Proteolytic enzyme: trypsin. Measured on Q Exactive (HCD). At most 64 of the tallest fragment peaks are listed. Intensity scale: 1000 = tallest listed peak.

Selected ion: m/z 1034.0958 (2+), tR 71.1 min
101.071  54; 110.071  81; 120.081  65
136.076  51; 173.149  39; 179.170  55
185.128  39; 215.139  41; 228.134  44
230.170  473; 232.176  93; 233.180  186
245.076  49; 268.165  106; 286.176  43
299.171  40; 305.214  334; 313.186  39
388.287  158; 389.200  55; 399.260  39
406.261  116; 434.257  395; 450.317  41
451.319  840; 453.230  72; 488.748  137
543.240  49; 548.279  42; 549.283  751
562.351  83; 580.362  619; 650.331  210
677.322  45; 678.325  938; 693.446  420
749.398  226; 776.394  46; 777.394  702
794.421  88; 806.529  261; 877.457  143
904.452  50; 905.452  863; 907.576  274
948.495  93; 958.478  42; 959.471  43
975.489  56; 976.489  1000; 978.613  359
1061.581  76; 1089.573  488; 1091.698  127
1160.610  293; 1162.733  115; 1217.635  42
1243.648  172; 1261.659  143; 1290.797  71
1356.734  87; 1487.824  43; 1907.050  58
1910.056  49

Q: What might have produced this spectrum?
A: [+304.2071]-EDEVQAIATLIEK[+304.2071], 99%

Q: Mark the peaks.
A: immonium Q at 101.071; internal AI at 185.128; internal TL at 215.139; internal VQ at 228.134; internal DE at 245.076; internal IAT-H2O at 268.165; internal IAT at 286.176; internal VQA at 299.171; whole tag at 305.214; internal QAI at 313.186; internal IATL at 399.260; a1 at 406.261; b1 at 434.257; y1 at 451.319; b2 at 549.283; y2-H2O at 562.351; y2 at 580.362; a3 at 650.331; b3 at 678.325; y3 at 693.446; a4 at 749.398; b4 at 777.394; y4 at 806.529; a5 at 877.457; b5 at 905.452; y5 at 907.576; a6 at 948.495; b6-H2O at 958.478; b6-NH3 at 959.471; b6 at 976.489; y6 at 978.613; a7 at 1061.581; b7 at 1089.573; y7 at 1091.698; b8 at 1160.610; y8 at 1162.733; b9-H2O at 1243.648; b9 at 1261.659; y9 at 1290.797; b10-H2O at 1356.734; b11 at 1487.824

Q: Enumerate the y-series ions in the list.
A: y1, y2, y3, y4, y5, y6, y7, y8 and y9.

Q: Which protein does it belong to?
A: Coiled-coil domain-containing protein 43 (CCDC43, Q96MW1), residues 97 to 109.

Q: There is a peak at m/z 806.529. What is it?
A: The peak at m/z 806.529 is assigned to y4, which represents the last 4 residues (LIEK), charge 1+.

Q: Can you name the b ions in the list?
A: b1, b2, b3, b4, b5, b6, b7, b8, b9 and b11.